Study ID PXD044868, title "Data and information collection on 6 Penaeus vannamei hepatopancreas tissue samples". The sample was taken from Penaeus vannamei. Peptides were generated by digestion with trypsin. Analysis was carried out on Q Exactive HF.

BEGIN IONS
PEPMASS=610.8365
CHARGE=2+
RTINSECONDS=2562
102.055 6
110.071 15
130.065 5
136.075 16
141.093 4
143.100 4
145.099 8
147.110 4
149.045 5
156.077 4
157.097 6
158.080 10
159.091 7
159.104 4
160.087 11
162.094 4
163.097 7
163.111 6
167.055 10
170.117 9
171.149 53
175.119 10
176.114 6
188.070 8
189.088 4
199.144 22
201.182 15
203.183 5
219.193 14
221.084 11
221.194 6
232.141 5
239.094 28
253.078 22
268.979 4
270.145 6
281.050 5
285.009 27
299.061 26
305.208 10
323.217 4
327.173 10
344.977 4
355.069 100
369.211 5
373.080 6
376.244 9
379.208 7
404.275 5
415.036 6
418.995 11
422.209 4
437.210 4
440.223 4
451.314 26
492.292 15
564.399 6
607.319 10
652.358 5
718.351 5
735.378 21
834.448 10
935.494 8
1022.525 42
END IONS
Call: VVSTVQDIFGR (confident)
Chemical formula: C54H89N15O17; Theoretical neutral mass: 1219.6561 Da; Intensity explained: 28%; Backbone bonds with an ion: 9 of 10; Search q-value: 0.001; Residues whose order the peaks leave open: none
Annotation:
- 175.12: y1
- 232.14: y2
- 379.21: y3
- 492.29: y4
- 607.32: y5
- 735.38: y6
- 834.45: y7
- 935.49: y8
- 1022.53: y9
- 199.14: b2
- 718.35: y6-NH3
- 369.21: b4-H2O
- 171.15: a2